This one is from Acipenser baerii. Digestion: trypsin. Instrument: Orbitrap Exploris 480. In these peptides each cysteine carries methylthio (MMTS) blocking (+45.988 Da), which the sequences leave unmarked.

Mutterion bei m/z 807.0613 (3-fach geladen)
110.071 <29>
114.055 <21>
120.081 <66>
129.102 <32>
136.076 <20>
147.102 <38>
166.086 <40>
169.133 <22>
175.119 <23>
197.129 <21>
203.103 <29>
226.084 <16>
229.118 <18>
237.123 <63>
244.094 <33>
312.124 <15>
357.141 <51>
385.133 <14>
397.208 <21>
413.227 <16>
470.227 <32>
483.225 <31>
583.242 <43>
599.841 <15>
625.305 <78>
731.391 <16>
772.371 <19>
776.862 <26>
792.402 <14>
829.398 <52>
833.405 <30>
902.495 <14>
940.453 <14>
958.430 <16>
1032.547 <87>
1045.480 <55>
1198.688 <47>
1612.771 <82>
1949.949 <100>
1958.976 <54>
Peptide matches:
  (+42.01)-AENLANVLHEQLSEGFPDTHR: near certain, 99%
Modifications: acetylation on the N-terminus
Elemental formula: C104H159N31O36
Calculated monoisotopic mass: 2418.1564 Da
Mass error: +2.3 ppm
Intensity explained: 47%
Bond coverage: 12 of 20
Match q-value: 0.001
Measured neutral mass: 2418.162 Da
Residues the ladder does not order: E2-N3, A5-V7, H9-L12, P17-D18, T19-H20
Peak annotations:
| m/z | ion |
|---|---|
| 175.119 | y1 |
| 413.227 | y3 |
| 625.305 | y5 |
| 772.371 | y6 |
| 829.398 | y7 |
| 958.430 | y8 |
| 1045.480 | y9 |
| 776.862 | y13 2+ |
| 833.405 | y14 2+ |
| 1949.949 | y17 |
| 114.055 | b1 |
| 357.141 | b3 |
| 470.227 | b4 |
| 226.084 | int. EN-H2O |
| 244.094 | int. EN |
| 110.071 | imm. H |
| 120.081 | imm. F |